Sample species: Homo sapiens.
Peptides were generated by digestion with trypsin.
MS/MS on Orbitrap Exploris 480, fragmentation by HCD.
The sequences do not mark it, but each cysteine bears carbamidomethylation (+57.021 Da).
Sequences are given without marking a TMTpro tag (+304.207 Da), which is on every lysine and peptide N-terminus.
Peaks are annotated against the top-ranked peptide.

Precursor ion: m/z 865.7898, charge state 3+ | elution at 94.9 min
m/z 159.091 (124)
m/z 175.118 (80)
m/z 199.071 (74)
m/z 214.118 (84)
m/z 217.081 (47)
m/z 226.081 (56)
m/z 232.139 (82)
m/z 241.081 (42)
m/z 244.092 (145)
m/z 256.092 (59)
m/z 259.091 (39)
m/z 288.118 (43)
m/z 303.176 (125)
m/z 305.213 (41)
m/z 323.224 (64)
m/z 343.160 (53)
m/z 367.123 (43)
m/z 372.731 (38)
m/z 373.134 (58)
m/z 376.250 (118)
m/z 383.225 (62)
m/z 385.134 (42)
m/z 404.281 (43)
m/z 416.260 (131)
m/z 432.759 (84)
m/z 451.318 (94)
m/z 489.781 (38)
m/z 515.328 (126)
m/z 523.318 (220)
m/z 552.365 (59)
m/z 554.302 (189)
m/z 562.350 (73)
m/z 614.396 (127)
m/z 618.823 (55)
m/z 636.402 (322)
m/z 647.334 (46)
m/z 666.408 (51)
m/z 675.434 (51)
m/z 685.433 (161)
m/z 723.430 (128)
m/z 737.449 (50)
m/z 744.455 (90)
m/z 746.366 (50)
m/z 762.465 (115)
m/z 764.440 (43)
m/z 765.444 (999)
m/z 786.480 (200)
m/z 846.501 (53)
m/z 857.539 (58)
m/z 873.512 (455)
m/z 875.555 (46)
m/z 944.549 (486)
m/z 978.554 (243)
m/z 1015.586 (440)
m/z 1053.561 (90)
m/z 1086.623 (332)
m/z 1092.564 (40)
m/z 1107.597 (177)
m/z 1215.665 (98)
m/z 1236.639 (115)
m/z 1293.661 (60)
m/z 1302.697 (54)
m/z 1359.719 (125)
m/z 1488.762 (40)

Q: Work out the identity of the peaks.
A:
m/z 175.118: y1
m/z 232.139: y2
m/z 303.176: y3
m/z 416.260: y4
m/z 515.328: y5
m/z 614.396: y6
m/z 685.433: y7
m/z 786.480: y8
m/z 873.512: y9
m/z 944.549: y10
m/z 1015.586: y11
m/z 1086.623: y12
m/z 1215.665: y13
m/z 1302.697: y14
m/z 1359.719: y15
m/z 1488.762: y16
m/z 376.250: b1
m/z 523.318: b2
m/z 636.402: b3
m/z 765.444: b4
m/z 978.554: b6
m/z 1107.597: b7
m/z 1236.639: b8
m/z 1293.661: b9
m/z 846.501: b5-H2O
m/z 737.449: a4
m/z 199.071: int. SE-H2O
m/z 214.118: int. VN
m/z 217.081: int. SE
m/z 226.081: int. NE-H2O
m/z 241.081: int. EE-H2O
m/z 244.092: int. NE
m/z 259.091: int. EE
m/z 288.118: int. SEA
m/z 343.160: int. EVN
m/z 373.134: int. NEE
m/z 305.213: tag ion

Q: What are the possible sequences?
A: AFLEVNEEGSEAAASTAVVIAGR
Estimated probability: 99%

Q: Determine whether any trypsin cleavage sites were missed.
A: None present.

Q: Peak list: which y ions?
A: y1, y2, y3, y4, y5, y6, y7, y8, y9, y10, y11, y12, y13, y14, y15 and y16.